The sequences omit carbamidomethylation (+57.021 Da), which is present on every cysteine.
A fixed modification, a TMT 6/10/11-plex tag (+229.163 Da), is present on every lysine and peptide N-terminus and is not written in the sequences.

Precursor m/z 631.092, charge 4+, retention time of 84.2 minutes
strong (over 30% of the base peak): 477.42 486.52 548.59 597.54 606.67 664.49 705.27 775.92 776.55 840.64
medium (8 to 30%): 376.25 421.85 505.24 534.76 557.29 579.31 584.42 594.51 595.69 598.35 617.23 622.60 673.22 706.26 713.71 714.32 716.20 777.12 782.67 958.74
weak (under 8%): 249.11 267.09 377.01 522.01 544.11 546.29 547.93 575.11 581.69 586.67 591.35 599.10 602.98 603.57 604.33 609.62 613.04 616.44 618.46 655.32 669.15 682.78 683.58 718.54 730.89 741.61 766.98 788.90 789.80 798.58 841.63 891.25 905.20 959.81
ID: TLLALGCHVGIADEHAEEK, probability 99%
Modified residues: only the fixed ones
Elemental formula: C104[13C]8H183N27[15N]2O34S
Calculated monoisotopic mass: 2520.3412 Da
Intensity explained: 64%
Bond coverage: 13 of 18
Species: Mus musculus
Stretches of unproven order: T1-L3, A4-L5, G10-I11, A16-E17
What each peak is: 376.25 y1; 505.24 y2; 705.27 y4; 421.85 y5(2+); 486.52 y6(2+); 579.31 y8(2+); 664.49 y10(2+); 713.71 y11(2+); 782.67 y12(2+); 594.51 y14(3+); 557.29 b3; 741.61 b5; 798.58 b6; 958.74 b7; 548.59 b8(2+); 597.54 b9(2+); 718.54 b12(2+); 775.92 b13(2+); 840.64 b14(2+); 606.67 b15(3+); 673.22 b17(3+); 716.20 b18(3+); 617.23 y3-NH3 or b10-H2O(2+); 706.26 y4 M+1; 959.81 b7 M+1

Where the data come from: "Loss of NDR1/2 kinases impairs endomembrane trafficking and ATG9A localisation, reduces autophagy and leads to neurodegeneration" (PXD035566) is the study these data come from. The biological source of the sample is Mus musculus. Recorded for this sample: strain: C57BL/6J background; material: hippocampus; time: postnatal day 20; extract: total proteome (phospho-enrichment flow-through), high-pH reversed-phase fraction; tmt mix: 5 control and 5 Ndr1/2 double knockout hippocampi; fraction: high-pH fraction 4. Protein cleavage by trypsin. Measured on Orbitrap Eclipse (CID). The fragment scans are low resolution (about ±0.5 m/z).